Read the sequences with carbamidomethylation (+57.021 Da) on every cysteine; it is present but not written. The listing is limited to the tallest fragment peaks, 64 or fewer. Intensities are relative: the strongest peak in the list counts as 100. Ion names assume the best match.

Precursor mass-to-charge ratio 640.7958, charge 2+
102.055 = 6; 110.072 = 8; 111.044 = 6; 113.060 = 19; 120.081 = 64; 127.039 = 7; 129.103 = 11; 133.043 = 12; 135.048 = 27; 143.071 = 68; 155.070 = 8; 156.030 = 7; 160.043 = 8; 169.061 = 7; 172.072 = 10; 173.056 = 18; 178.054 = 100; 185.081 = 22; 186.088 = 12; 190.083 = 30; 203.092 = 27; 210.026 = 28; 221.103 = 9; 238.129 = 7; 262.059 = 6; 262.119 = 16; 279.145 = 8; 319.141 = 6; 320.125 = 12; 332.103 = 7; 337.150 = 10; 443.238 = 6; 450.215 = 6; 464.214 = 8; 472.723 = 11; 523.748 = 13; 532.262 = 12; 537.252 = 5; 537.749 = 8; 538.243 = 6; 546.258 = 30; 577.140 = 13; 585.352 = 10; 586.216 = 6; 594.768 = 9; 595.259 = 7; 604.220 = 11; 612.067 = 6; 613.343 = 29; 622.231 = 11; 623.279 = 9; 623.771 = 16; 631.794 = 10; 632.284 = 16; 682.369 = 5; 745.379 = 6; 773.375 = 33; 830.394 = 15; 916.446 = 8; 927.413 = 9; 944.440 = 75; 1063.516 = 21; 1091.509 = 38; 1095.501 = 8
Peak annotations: 944.440: b(9), 120.081: imm F, 1091.509: b(10), 773.375: b(7), 190.083: y(2), 546.258: b(10) 2+, 613.343: b(6), 1063.516: a(10), 173.056: y(2)-NH3, 632.284: precursor-NH3 2+, 262.119: int(NF), 830.394: b(8), 186.088: b(2), 320.125: y(3)-NH3, 133.043: imm C(cam), 472.723: b(9) 2+, 172.072: y(2)-H2O, 585.352: a(6), 631.794: precursor-H2O 2+, 337.150: y(3), 594.768: b(11)-NH3 2+, 927.413: b(9)-NH3, 464.214: b(9)-NH3 2+, 537.749: b(10)-NH3 2+, 916.446: a(9), 1095.501: y(10), 169.061: b(2)-NH3, 332.103: int(CGN), 443.238: b(4), 319.141: y(3)-H2O, 745.379: a(7), 537.252: b(10)-H2O 2+
Peptide call: GQTRGLCGNFNG
Confidence: high, 99%
Monoisotopic mass: 1279.5728 Da; Share of listed intensity explained: 53%; Bonds covered: 7 of 11; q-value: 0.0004; Source protein: Mucin-6 (MUC6, Q6W4X9); Species: Homo sapiens; Measured neutral mass: 1279.577 Da

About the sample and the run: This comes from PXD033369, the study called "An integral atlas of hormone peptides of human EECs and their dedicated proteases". The specimen is from Homo sapiens. Sample conditions: genotype: wild type. The analysis was done without digesting the sample with a protease. Instrument for these spectra: Orbitrap Exploris 480.